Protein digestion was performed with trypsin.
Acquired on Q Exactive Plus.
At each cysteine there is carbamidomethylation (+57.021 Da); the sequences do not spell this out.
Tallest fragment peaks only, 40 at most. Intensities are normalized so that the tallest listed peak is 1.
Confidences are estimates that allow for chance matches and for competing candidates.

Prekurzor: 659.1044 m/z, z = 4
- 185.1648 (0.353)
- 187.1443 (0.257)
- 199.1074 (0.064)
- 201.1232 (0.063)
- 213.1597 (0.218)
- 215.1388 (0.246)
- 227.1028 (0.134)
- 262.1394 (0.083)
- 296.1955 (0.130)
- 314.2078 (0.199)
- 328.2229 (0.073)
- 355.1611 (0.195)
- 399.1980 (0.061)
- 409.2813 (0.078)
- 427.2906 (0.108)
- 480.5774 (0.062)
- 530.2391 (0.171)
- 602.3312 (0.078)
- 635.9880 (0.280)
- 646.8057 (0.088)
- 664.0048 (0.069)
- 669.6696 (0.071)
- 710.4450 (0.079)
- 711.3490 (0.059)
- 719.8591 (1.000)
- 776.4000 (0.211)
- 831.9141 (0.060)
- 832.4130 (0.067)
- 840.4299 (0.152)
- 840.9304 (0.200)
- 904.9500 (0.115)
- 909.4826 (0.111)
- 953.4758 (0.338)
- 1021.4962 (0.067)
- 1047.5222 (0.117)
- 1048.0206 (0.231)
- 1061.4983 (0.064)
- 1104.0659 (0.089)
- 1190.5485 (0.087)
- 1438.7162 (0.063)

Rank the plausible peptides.
IVTLLSTPEQIPSRPGSVLDMHDK
Posterior probability: 0.99

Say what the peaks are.
a2 = 185.1648 | int(TL-CO) = 187.1443 | int(TP) = 199.1074 | int(VT) = 201.1232 | b2 = 213.1597 | int(TL) = 215.1388 | int(PE) = 227.1028 | y2 = 262.1394 | b3-H2O = 296.1955 | b3 = 314.2078 | int(TLL) = 328.2229 | int(PEQ) = 355.1611 | y3 = 399.1980 | b4-H2O = 409.2813 | b4 = 427.2906 | y4 = 530.2391 | y17+++ = 635.9880 | y18+++ = 669.6696 | b7-H2O = 710.4450 | y13-NH3++ = 711.3490 | y13++ = 719.8591 | y14++ = 776.4000 | y15-NH3++ = 831.9141 | y15-NH3++ M+1 = 832.4130 | y15++ = 840.4299 | y15++ M+1 = 840.9304 | y16++ = 904.9500 | y17++ = 953.4758 | y19++ = 1047.5222 | y19++ M+1 = 1048.0206 | y20++ = 1104.0659 | y13 = 1438.7162

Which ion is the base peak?
The peak at m/z 719.8591 comes from y13++, that is, the last 13 residues (PSRPGSVLDMHDK), charge 2+.

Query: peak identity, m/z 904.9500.
m/z 904.9500 corresponds to y16++, i.e. the last 16 residues (EQIPSRPGSVLDMHDK), charge 2+.